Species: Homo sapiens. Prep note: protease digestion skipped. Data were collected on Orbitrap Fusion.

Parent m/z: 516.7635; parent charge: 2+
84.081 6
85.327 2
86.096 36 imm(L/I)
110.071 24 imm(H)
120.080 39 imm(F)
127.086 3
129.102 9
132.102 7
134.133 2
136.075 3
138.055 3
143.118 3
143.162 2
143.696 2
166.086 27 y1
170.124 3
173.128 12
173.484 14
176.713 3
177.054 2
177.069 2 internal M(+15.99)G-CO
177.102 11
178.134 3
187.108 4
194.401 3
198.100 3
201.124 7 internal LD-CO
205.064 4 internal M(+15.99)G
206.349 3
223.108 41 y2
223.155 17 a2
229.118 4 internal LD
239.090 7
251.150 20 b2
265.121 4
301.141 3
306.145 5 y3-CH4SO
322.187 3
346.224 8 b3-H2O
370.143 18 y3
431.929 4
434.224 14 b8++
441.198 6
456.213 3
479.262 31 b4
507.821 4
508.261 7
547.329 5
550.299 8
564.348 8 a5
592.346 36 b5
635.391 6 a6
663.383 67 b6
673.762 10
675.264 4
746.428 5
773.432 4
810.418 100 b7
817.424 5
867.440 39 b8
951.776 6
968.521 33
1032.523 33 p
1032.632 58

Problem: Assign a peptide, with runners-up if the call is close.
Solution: HLLDIAM(+15.99)GF, 0.99

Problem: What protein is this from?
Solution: Ryanodine receptor 2 (RYR2, Q92736), residues 4742 to 4750 (shared; other genes: 1).

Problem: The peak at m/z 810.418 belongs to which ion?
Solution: That's b7 at m/z 810.418, in other words the first 7 residues (HLLDIAM), charge 1+.